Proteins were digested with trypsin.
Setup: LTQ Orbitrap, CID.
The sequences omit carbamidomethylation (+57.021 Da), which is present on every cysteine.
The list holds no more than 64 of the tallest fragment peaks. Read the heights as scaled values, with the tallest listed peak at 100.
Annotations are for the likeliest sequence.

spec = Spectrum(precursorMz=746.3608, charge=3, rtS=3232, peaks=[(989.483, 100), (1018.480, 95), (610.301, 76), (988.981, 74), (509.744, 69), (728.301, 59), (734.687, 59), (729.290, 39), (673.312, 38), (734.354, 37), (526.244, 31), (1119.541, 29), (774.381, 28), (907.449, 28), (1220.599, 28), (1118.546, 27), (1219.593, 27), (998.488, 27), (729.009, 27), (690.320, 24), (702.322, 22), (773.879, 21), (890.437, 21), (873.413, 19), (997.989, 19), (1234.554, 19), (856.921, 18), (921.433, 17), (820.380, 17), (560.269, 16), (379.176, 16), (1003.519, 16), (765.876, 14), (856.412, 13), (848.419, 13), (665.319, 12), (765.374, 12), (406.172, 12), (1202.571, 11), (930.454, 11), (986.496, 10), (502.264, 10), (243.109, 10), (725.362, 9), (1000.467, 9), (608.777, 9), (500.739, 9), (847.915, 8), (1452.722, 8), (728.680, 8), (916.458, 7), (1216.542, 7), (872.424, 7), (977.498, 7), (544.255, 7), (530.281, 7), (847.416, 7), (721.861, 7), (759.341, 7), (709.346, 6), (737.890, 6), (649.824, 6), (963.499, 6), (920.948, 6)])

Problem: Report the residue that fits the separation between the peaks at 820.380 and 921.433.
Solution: The residue mass of threonine (T) is 101.048, which matches the gap of 101.053.

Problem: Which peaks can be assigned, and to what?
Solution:
243.11,b2
379.18,y3
406.17,b3
500.74,y8-H2O^2
509.74,y8^2
526.24,y4
560.27,y9^2
608.78,y10-H2O^2
665.32,y11-H2O^2
673.31,y5
690.32,b6
721.86,y12-H2O^2
759.34,b7-H2O
765.37,y13-H2O^2
765.88,y13-H2O^2 M+1
774.38,y13^2
820.38,y6
872.42,b8-H2O
873.41,b8-NH3
890.44,b8
907.45,y16-H2O^2
916.46,y16^2
921.43,y7
986.50,b9-NH3
988.98,y17-H2O^2
989.48,y17-H2O^2 M+1
997.99,y17^2
998.49,y17^2 M+1
1000.47,y8-H2O
1003.52,b9
1018.48,y8
1118.55,b10
1119.54,b10 M+1
1202.57,b11-NH3
1216.54,y10-H2O
1219.59,b11
1220.60,b11 M+1
1234.55,y10

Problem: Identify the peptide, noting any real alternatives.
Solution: NQYGNLSLLDTPTFFFGM[Oxidation]R
Est. probability: 99%

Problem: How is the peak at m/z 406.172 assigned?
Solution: The ion at m/z 406.172 is b3, corresponding to the first 3 residues (NQY), charge 1+.

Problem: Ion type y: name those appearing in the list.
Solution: y3, y4, y5, y6, y7, y8, y9, y10, y13, y16 and y17.

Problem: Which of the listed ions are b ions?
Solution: b2, b3, b6, b8, b9, b10 and b11.